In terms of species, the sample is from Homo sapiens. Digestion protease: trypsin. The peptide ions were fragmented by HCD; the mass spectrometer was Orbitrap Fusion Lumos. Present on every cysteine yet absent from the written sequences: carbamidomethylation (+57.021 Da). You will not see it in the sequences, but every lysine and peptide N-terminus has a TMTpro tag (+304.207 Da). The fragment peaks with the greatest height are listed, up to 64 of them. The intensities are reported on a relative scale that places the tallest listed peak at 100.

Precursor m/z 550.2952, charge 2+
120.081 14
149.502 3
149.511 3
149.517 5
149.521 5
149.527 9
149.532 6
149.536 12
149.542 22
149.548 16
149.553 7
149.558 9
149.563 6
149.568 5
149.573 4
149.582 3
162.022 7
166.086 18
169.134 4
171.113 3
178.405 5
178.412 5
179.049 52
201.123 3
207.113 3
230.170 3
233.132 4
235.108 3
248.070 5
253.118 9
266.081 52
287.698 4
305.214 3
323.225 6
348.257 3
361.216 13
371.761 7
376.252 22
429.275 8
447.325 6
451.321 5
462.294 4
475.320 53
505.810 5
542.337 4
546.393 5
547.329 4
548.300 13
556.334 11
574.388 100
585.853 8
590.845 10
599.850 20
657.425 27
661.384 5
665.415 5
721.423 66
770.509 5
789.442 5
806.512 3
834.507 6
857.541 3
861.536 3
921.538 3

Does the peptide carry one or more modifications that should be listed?
Yes. Modification list: oxidation on M4.

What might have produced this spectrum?
- AVVM(ox)ISC, firm

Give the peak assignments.
| m/z | ion |
|---|---|
| 574.388 | b3 |
| 721.423 | b4 |
| 475.320 | b2 |
| 179.049 | y1 |
| 266.081 | y2 |
| 657.425 | b4-CH4SO |
| 376.252 | b1 |
| 834.507 | b5 |
| 447.325 | a2 |
| 248.070 | y2-H2O |
| 546.393 | a3 |
| 770.509 | b5-CH4SO |
| 857.541 | b6-CH4SO |
| 806.512 | a5 |
| 921.538 | b6 |
| 201.123 | int IS |
| 348.257 | a1 |
| 305.214 | intact tag |

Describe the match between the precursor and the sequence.
The deviation from the calculated m/z of 550.2942 is +1.9 ppm.